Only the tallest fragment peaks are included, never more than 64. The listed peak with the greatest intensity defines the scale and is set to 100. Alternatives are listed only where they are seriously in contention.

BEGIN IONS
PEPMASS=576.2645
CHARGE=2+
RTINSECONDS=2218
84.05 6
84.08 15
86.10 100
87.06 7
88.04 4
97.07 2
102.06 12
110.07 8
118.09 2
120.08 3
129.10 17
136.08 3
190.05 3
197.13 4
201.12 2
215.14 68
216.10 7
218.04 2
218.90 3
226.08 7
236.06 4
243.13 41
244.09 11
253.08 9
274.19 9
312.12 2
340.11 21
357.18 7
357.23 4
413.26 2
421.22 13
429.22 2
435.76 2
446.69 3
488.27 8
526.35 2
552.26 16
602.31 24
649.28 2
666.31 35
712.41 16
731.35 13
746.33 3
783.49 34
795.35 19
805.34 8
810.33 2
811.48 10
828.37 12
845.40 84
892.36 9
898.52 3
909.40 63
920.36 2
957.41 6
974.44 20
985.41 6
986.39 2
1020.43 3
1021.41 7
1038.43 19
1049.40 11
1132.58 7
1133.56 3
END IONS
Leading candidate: LENENMM[+15.9949]RV
Assignment confidence: high
Runners-up: none found
PTMs: oxidation on M7 | Elemental formula: C45H78N14O17S2 | Calculated mass: 1150.5111 Da | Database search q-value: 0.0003 | Source protein: Formin-like protein 3 (FMNL3, Q8IVF7) | Position in protein: 415-423 | Taxon: Homo sapiens | Precursor neutral mass: 1150.514 Da
Identified fragments: 118.09 [y1] | 274.19 [y2] | 421.22 [y3] | 552.26 [y4] | 666.31 [y5] | 795.35 [y6] | 909.40 [y7] | 1038.43 [y8] | 243.13 [b2] | 357.18 [b3] | 357.23 [y3-CH4SO] | 488.27 [y4-CH4SO] | 602.31 [y5-CH4SO] | 649.28 [y5-NH3] | 731.35 [y6-CH4SO] | 845.40 [y7-CH4SO] | 892.36 [y7-NH3] | 974.44 [y8-CH4SO] | 1020.43 [y8-H2O] | 1021.41 [y8-NH3] | 215.14 [a2] | 216.10 [EN-CO internal] | 226.08 [EN-H2O internal] | 244.09 [EN internal] | 84.05 [immonium E-H2O] | 86.10 [immonium L/I] | 87.06 [immonium N] | 102.06 [immonium E]

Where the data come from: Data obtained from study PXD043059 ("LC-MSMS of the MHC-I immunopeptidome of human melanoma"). organism=Homo sapiens. Sample details: extract: MHC class I immunoprecipitated peptides. No protease was used to prepare these peptides. Spectra were acquired on orbitrap.